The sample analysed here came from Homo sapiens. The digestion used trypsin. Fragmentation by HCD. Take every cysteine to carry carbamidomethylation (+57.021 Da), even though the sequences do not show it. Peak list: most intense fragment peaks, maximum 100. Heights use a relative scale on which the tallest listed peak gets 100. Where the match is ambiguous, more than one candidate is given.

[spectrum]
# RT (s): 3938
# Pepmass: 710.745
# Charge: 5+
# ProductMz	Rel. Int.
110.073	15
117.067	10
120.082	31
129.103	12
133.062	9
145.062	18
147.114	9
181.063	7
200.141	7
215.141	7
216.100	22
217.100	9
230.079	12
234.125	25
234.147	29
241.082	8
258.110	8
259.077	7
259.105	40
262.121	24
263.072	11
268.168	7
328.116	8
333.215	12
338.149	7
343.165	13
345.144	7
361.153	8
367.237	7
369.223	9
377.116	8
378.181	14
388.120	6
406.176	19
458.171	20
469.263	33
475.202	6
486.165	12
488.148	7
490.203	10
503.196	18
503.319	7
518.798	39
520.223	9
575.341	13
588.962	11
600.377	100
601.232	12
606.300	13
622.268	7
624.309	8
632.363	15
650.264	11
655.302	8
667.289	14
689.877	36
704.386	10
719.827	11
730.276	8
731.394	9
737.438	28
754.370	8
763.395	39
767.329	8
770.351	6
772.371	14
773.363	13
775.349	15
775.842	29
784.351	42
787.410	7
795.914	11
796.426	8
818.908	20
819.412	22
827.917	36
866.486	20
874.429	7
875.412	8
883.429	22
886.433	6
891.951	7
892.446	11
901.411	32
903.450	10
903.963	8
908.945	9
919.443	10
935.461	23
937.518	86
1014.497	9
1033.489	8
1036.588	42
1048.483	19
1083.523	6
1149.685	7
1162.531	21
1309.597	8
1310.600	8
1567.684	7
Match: SGNFNFGAYHTLEEISQEM[Oxidation]DNLVAEHPGLVSK (prob. 0.99)
Mods: oxidation on M19 | Formula: C155H233N41O53S | Calculated monoisotopic mass: 3548.6518 Da | Matched intensity: 75% | Protein: Carboxypeptidase A2 (CPA2, P48052) | Residues: 115-146 | Organism: Homo sapiens | Observed mass: 3548.689 Da
Peak assignments: y1 = 147.11, y2 = 234.15, y3 = 333.22, y5 = 503.32, y6 = 600.38, y7 = 737.44, y7 2+ = 369.22, y8 = 866.49, y9 = 937.52, y9 2+ = 469.26, y10 = 1036.59, y10 2+ = 518.80, y11 2+ = 575.34, y12 2+ = 632.36, y13 2+ = 689.88, y14 2+ = 763.40, y15 2+ = 827.92, y16 2+ = 891.95, y17 2+ = 935.46, b2 = 145.06, b3 = 259.11, b4 = 406.18, b5 = 520.22, b6 = 667.29, b12 = 1309.60, b12 2+ = 655.30, b13 2+ = 719.83, b14 = 1567.68, b14 2+ = 784.35, y1-H2O = 129.10, y4-NH3 2+ = 215.14, y14-CH4SO 2+ = 731.39, y15-CH4SO 2+ = 795.91, y15-H2O 2+ = 818.91, y16-NH3 2+ = 883.43, b5-NH3 = 503.20, b6-NH3 = 650.26, b14-H2O 2+ = 775.35, b14-NH3 2+ = 775.84, b16-H2O 2+ = 875.41, a2 = 117.07, a4 = 378.18, internal SQ = 216.10, internal DN = 230.08, internal NF-CO = 234.13, internal QE = 258.11, internal NF = 262.12, internal M[Oxidation]D = 263.07, internal PGL = 268.17, internal AEH = 338.15, internal DNL = 343.17, internal SQE = 345.14, internal PGLV = 367.24, internal M[Oxidation]DN = 377.12, internal M[Oxidation]DNL = 490.20, Imm-H = 110.07, Imm-F = 120.08, y15-H2O 2+ isotope = 819.41, y16 2+ isotope = 892.45, b12 isotope = 1310.60